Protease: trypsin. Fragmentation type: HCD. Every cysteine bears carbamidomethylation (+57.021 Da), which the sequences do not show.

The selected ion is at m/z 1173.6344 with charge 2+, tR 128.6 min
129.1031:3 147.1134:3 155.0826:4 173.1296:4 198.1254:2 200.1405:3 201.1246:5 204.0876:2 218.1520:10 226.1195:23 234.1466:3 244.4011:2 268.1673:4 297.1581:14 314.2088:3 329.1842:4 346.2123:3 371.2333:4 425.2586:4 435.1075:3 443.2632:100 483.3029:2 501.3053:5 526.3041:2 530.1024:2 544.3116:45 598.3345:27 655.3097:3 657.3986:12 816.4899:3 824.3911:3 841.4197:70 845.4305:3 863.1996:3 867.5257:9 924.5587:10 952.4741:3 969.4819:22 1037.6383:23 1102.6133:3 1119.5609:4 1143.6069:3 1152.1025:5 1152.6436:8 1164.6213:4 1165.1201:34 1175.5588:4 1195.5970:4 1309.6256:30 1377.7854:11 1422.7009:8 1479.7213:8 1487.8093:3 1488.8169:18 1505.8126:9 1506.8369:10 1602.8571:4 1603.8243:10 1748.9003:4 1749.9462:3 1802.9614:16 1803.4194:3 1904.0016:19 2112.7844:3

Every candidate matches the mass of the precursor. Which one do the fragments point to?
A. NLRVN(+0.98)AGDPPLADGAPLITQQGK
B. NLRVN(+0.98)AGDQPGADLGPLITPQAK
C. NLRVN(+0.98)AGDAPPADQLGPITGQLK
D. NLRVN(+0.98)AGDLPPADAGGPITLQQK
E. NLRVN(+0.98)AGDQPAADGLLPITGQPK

Chosen: B (NLRVN(+0.98)AGDQPGADLGPLITPQAK). Looking at matched b and y ions, we get 6 for A, 24 for B, 6 for C, 6 for D and 8 for E.

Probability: 85%
Competing matches: N(+0.98)LRVNAGDQPGADLGPLITPQAK, 15%
Fragment annotation, taking the likeliest candidate: 129.10 = y1-H2O, 147.11 = y1, 155.08 = int PG, 198.13 = int QP-CO, 200.14 = a2, 201.12 = y2-NH3, 218.15 = y2, 226.12 = int QP, 268.17 = int LGP, 297.16 = int PQA, 329.18 = y3-NH3, 346.21 = y3, 443.26 = y4, 483.30 = b4, 526.30 = y5-H2O, 544.31 = y5, 598.33 = b5, 655.31 = b13(2+), 657.40 = y6, 824.39 = b8-NH3, 841.42 = b8, 845.43 = b17(2+), 867.53 = y8, 924.56 = y9, 969.48 = b9, 1037.64 = y10, 1152.64 = y11, 1164.62 = precursor-H2O(2+), 1165.12 = precursor-NH3(2+), 1309.63 = b13, 1377.79 = y14, 1422.70 = b14, 1479.72 = b15, 1487.81 = y15-H2O, 1488.82 = y15-NH3, 1505.81 = y15, 1602.86 = y16-H2O, 1603.82 = y16-NH3, 1748.90 = y18, 1802.96 = b18, 1904.00 = b19